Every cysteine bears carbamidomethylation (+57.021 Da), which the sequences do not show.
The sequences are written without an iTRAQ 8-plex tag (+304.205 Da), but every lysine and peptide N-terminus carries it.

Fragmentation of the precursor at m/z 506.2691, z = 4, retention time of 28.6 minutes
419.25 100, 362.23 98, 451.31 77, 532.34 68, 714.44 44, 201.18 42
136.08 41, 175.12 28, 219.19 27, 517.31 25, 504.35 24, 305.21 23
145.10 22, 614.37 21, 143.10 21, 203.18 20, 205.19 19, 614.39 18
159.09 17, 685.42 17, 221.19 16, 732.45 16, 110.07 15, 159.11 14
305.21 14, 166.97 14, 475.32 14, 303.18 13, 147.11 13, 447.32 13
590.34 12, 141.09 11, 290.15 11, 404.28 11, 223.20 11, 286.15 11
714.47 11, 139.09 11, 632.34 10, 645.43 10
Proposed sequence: GIPDDRDGLFDTIQR
Conf.: 0.90
PTMs: only the fixed ones; Formula: C80[13C]7H140N25[15N]O29; Monoisotopic mass: 2021.0485 Da; Precursor mass error: -0.6 ppm; Matched intensity: 22%; Bonds covered: 5 of 14; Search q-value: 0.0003; Precursor neutral mass: 2021.047 Da; Order taken from the database: P3-F10, T12-Q14
Interpreted peaks:
175.12  y1
286.15  y2-NH3
305.21  tag ion
362.23  b1
447.32  a2
475.32  b2
517.31  y4
632.34  y5

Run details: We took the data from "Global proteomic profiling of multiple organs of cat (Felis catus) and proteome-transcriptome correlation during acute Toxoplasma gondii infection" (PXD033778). The sample originates from Felis catus. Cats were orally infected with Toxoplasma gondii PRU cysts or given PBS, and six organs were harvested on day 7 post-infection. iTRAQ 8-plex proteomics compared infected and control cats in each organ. The sample: time: 7 days post-infection. Proteins were cut into peptides with trypsin. Instrument of acquisition: TripleTOF 5600.